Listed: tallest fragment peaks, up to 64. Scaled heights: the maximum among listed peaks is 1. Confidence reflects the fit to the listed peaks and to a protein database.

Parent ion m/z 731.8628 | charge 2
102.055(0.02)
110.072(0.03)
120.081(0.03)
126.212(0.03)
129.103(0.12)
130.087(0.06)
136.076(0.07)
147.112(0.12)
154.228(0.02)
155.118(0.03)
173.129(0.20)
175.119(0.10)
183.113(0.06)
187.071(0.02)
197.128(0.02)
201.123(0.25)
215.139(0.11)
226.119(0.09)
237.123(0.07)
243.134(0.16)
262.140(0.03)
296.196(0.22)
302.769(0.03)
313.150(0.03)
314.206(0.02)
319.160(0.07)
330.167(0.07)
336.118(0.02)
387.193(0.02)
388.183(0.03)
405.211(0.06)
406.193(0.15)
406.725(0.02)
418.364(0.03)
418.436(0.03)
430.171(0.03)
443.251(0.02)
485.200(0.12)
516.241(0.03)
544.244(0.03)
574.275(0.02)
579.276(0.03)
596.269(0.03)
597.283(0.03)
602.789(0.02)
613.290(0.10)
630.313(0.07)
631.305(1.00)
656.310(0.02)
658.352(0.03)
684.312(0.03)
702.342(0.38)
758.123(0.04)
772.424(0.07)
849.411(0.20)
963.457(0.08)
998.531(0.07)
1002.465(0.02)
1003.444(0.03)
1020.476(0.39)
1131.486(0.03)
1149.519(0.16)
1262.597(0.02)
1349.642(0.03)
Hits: {"LSLEGNFAPQSGN(deam)K": "99%"}
PTMs: deamidation on N13
Formula: C63H99N17O23
Mass error: +0.7 ppm
Matched intensity: 80%
Backbone bonds with an ion: 12 of 13
Species: Drosophila melanogaster
Order taken from the database: P9-Q10
Interpreted peaks:
- y6, 631.305
- y10, 1020.476
- y7, 702.342
- b2, 201.123
- b3-H2O, 296.196
- y8, 849.411
- a2, 173.129
- y11, 1149.519
- LE internal, 243.134
- y4, 406.193
- PQSGN(deam) internal, 485.200
- y1, 147.112
- y1-H2O, 129.103
- LE-CO internal, 215.139
- y6-H2O, 613.290
- PQ internal, 226.119
- y9, 963.457
- SLE internal, 330.167
- y3, 319.160
- y1-NH3, 130.087
- b2-H2O, 183.113
- PQS internal, 313.150
- imm F, 120.081
- y4-H2O, 388.183
- y10-NH3, 1003.444
- y2, 262.140
- y13, 1349.642
- y5-H2O, 516.241
- b6-NH3, 597.283
- b3, 314.206
- y12, 1262.597
- EG internal, 187.071
- y10-H2O, 1002.465
- imm E, 102.055
- b4, 443.251

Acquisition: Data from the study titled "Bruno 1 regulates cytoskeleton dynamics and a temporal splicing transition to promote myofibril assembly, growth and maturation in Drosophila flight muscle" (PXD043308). In terms of species, the sample is from Drosophila melanogaster. Recorded for this sample: material: flight muscle. Proteolysis: trypsin. Instrument: Q Exactive HF, HCD.